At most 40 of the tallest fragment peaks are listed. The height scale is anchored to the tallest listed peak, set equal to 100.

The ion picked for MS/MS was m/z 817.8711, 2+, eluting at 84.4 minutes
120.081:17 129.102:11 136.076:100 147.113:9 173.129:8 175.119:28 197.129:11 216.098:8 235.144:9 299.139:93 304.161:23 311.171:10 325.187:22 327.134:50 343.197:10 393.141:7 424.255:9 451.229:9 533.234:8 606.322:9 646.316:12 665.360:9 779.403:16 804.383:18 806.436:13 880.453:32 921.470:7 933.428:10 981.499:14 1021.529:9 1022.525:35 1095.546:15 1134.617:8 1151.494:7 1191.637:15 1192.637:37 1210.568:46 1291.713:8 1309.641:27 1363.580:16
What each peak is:
175.119  y1
304.161  y2
533.234  y5
646.316  y6
804.383  y8
933.428  y9
1151.494  y11
1363.580  y13
Candidates: {"SALPDSMESALGGDER": "99%"}
Mods: none; Precursor mass error: +1.4 ppm; Share of listed intensity explained: 15%; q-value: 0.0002; Taxon: Dicentrarchus labrax; Precursor neutral mass: 1633.728 Da; Order not shown by the fragments: S1-L3, P4-D5, S6-M7, S9-A10, G12-D14
Apparently also in the isolation window: GALTVGITNTVGSSISR (2+), giving b4 343.197, y6 606.322, y8 806.436, y10 1021.529, y11 1134.617, y12 1191.637

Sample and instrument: Sample source (organism): Dicentrarchus labrax. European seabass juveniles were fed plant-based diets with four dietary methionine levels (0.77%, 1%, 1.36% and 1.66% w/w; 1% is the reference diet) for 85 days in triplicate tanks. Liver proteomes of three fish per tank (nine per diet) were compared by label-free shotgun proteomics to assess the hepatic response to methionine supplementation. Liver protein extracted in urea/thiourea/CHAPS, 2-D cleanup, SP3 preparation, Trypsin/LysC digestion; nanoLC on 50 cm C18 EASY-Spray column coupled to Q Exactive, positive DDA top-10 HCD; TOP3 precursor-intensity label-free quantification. Sample conditions: material: liver; time: 85 days of feeding. The sample was digested using trypsin. Mass spectrometer used: Q Exactive.